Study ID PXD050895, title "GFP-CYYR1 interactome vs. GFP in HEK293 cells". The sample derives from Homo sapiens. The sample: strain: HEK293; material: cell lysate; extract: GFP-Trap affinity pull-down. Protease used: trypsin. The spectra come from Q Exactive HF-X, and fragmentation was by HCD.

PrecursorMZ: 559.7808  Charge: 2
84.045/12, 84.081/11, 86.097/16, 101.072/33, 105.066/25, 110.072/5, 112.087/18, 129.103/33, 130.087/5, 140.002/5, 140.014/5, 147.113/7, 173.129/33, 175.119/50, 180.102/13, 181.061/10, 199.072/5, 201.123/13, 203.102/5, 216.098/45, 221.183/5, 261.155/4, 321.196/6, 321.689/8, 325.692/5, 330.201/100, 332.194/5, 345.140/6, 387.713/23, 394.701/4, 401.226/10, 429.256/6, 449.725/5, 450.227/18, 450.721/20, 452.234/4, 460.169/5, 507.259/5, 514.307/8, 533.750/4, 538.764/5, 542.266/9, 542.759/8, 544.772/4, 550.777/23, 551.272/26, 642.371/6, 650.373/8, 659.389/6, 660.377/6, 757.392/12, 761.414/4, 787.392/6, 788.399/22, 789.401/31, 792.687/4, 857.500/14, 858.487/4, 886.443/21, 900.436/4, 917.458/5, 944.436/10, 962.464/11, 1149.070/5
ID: SQEDQLSRR [secure]
Modifications: none
Chemical formula: C43H75N17O18
Calculated monoisotopic mass: 1117.5476 Da
Precursor mass error: -0.5 ppm
Intensity explained: 59%
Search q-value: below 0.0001
Protein match: Charged multivesicular body protein 1a (CHMP1A, Q9HD42)
Species: Homo sapiens
Neutral mass: 1117.547 Da
Fragment matches:
84.045/12 [immonium E-H2O], 84.081/11 [?], 86.097/16 [immonium L/I], 101.072/33 [immonium Q], 105.066/25 [?], 110.072/5 [?], 112.087/18 [immonium R-NH3], 129.103/33 [?], 130.087/5 [?], 140.002/5 [?], 140.014/5 [?], 147.113/7 [?], 173.129/33 [int. LS-CO], 175.119/50 [y1], 180.102/13 [?], 181.061/10 [?], 199.072/5 [b2-NH3], 201.123/13 [int. LS], 203.102/5 [?], 216.098/45 [b2], 221.183/5 [?], 261.155/4 [?], 321.196/6 [y5-H2O++], 321.689/8 [y5-NH3++], 325.692/5 [?], 330.201/100 [y5++], 332.194/5 [?], 345.140/6 [b3], 387.713/23 [y6++], 394.701/4 [?], 401.226/10 [y3-NH3], 429.256/6 [?], 449.725/5 [?], 450.227/18 [?], 450.721/20 [?], 452.234/4 [y7++], 460.169/5 [b4], 507.259/5 [y8-H2O++], 514.307/8 [y4-NH3], 533.750/4 [?], 538.764/5 [?], 542.266/9 [?], 542.759/8 [?], 544.772/4 [?], 550.777/23 [p-H2O++], 551.272/26 [p-NH3++], 642.371/6 [y5-NH3], 650.373/8 [?], 659.389/6 [y5], 660.377/6 [?], 757.392/12 [y6-NH3], 761.414/4 [?], 787.392/6 [?], 788.399/22 [?], 789.401/31 [?], 792.687/4 [?], 857.500/14 [?], 858.487/4 [?], 886.443/21 [y7-NH3], 900.436/4 [?], 917.458/5 [?], 944.436/10 [b8], 962.464/11 [?], 1149.070/5 [?]